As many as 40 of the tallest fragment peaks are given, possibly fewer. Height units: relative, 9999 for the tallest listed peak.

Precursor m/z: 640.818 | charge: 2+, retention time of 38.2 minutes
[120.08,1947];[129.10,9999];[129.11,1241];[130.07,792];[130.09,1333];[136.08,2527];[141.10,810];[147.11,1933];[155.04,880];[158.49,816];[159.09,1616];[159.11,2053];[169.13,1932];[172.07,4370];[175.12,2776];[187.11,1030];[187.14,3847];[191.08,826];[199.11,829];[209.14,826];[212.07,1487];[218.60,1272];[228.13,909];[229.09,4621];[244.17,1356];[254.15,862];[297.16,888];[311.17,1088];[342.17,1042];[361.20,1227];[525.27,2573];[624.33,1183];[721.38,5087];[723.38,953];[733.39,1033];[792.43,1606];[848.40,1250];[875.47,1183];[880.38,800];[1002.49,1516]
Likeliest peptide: NGGLM[Oxidation]APVGGTYK
Est. probability: 99%
Modifications: oxidation on M5
Intensity explained: 58%
Bonds covered: 8 of 12
Peptide ends: one end was not made by the enzyme
Labelled peaks: y1-H2O 129.10, y1-NH3 130.09, imm Y 136.08, y1 147.11, b2-NH3 155.04, b2 172.07, b3-NH3 212.07, GGL internal 228.13, b3 229.09, PVGG internal 311.17, b4 342.17, y7^2 361.20, y5 525.27, y6 624.33, y7 721.38, y8 792.43, y9-CH4SO 875.47

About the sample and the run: Sample conditions: material: conidial surface peptides (trypsin shaving); medium: potato dextrose agar. Proteins were subjected to digestion with trypsin. Acquisition was done on Q Exactive HF.